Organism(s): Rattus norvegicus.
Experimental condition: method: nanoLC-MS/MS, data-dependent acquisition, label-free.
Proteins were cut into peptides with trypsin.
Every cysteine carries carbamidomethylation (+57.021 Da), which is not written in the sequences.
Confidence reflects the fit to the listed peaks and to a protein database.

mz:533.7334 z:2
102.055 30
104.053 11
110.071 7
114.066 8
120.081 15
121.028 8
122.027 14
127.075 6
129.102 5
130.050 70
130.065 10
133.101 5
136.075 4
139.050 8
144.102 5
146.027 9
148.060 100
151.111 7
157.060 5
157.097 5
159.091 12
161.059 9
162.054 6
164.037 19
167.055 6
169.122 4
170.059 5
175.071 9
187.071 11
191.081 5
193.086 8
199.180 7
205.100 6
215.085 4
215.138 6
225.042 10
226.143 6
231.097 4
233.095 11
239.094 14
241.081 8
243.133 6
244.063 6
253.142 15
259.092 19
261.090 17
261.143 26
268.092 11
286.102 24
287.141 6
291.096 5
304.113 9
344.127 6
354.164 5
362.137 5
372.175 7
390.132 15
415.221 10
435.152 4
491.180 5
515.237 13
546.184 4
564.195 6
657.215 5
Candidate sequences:
1) DSTMEEILE (0.99)
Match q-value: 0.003; Neutral mass: 1065.452 Da; Cleavage: one end was not made by the enzyme; Stretches of unproven order: D1-T3, E6-I7
Annotated peaks:
102.055 30 <imm E>
104.053 11 <imm M>
110.071 7 <n/a>
114.066 8 <n/a>
120.081 15 <n/a>
121.028 8 <n/a>
122.027 14 <n/a>
127.075 6 <n/a>
129.102 5 <n/a>
130.050 70 <y(1)-H2O>
130.065 10 <n/a>
133.101 5 <n/a>
136.075 4 <n/a>
139.050 8 <n/a>
144.102 5 <n/a>
146.027 9 <n/a>
148.060 100 <y(1)>
151.111 7 <n/a>
157.060 5 <n/a>
157.097 5 <n/a>
159.091 12 <n/a>
161.059 9 <n/a>
162.054 6 <n/a>
164.037 19 <n/a>
167.055 6 <n/a>
169.122 4 <n/a>
170.059 5 <n/a>
175.071 9 <a(2)>
187.071 11 <n/a>
191.081 5 <n/a>
193.086 8 <n/a>
199.180 7 <n/a>
205.100 6 <n/a>
215.085 4 <n/a>
215.138 6 <n/a>
225.042 10 <n/a>
226.143 6 <n/a>
231.097 4 <n/a>
233.095 11 <n/a>
239.094 14 <n/a>
241.081 8 <n/a>
243.133 6 <y(2)-H2O>
244.063 6 <n/a>
253.142 15 <n/a>
259.092 19 <n/a>
261.090 17 <n/a>
261.143 26 <y(2)>
268.092 11 <n/a>
286.102 24 <b(3)-H2O>
287.141 6 <n/a>
291.096 5 <n/a>
304.113 9 <b(3)>
344.127 6 <internal TME-H2O>
354.164 5 <internal EEI-H2O>
362.137 5 <internal TME>
372.175 7 <internal EEI>
390.132 15 <internal MEE>
415.221 10 <n/a>
435.152 4 <b(4)>
491.180 5 <internal TMEE>
515.237 13 <n/a>
546.184 4 <b(5)-H2O>
564.195 6 <b(5)>
657.215 5 <n/a>